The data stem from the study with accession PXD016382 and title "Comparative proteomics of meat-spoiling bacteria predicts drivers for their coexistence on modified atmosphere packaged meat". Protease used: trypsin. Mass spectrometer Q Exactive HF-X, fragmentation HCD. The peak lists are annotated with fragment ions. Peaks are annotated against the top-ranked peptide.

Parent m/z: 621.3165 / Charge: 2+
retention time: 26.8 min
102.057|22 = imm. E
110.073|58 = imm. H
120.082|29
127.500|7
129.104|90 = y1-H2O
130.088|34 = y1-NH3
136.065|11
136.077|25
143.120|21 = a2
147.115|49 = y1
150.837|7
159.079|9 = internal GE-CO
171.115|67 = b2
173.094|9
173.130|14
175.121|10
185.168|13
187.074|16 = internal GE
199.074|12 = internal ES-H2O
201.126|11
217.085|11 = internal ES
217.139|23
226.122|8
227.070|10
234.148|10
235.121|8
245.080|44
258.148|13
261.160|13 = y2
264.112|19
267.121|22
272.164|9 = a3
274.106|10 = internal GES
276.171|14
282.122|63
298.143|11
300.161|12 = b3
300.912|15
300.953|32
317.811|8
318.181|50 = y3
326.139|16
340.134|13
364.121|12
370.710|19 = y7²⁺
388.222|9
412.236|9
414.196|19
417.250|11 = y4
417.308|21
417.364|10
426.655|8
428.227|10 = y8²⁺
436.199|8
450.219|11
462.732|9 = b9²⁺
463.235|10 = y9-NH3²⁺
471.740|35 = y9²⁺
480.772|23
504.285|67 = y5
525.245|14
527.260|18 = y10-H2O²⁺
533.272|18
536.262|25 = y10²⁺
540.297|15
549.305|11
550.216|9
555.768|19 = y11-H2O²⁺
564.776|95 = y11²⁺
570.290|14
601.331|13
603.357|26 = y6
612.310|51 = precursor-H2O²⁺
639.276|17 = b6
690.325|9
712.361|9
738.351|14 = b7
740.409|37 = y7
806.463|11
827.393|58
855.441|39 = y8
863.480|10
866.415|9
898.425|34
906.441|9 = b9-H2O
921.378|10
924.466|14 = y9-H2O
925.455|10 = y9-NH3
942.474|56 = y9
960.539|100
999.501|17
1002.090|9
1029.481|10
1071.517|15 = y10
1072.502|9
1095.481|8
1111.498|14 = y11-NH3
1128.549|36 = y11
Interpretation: IGESN(+0.98)HVSVGNK [0.99]
PTMs: deamidation on N5; Chemical formula: C51H84N16O20; Calculated mass: 1240.6048 Da; Precursor mass error: +11.0 ppm; Cleavages seen: 11 of 11; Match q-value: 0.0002